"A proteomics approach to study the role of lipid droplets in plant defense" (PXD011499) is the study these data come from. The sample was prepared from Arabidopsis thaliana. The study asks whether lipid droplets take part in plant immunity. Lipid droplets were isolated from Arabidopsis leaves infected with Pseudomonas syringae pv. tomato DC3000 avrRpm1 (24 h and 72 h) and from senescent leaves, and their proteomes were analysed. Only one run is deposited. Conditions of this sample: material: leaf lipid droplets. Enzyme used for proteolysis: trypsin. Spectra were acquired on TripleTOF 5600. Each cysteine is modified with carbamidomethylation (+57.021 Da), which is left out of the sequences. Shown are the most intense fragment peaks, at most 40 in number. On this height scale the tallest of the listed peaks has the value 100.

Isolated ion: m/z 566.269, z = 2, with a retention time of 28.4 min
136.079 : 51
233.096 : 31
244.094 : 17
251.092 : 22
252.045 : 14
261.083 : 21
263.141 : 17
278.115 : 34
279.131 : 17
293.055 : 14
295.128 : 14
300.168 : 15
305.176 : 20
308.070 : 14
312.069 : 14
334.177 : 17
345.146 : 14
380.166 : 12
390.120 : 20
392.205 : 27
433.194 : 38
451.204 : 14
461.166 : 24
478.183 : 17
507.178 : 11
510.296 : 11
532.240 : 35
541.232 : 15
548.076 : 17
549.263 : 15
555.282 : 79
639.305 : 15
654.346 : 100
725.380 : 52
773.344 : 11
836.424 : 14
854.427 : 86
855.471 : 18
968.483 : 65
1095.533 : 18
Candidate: YNEAVYSSAK
Confidence: 99%
Molecular formula: C50H74N12O18
Matched intensity: 52%
Cleavages seen: 6 of 9
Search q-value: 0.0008
Protein's organism: Arabidopsis thaliana
Measured neutral mass: 1130.523 Da
Stretches of unproven order: Y6-S7, S8-K10
Assignments:
136.079 : 51 n/a
233.096 : 31 n/a
244.094 : 17 int(NE)
251.092 : 22 n/a
252.045 : 14 n/a
261.083 : 21 b2-NH3
263.141 : 17 int(VY)
278.115 : 34 b2
279.131 : 17 n/a
293.055 : 14 n/a
295.128 : 14 n/a
300.168 : 15 n/a
305.176 : 20 y3
308.070 : 14 n/a
312.069 : 14 n/a
334.177 : 17 int(AVY)
345.146 : 14 n/a
380.166 : 12 n/a
390.120 : 20 n/a
392.205 : 27 n/a
433.194 : 38 n/a
451.204 : 14 n/a
461.166 : 24 b4-NH3
478.183 : 17 n/a
507.178 : 11 n/a
510.296 : 11 n/a
532.240 : 35 n/a
541.232 : 15 n/a
548.076 : 17 n/a
549.263 : 15 n/a
555.282 : 79 y5
639.305 : 15 n/a
654.346 : 100 y6
725.380 : 52 y7
773.344 : 11 n/a
836.424 : 14 y8-H2O
854.427 : 86 y8
855.471 : 18 n/a
968.483 : 65 y9
1095.533 : 18 n/a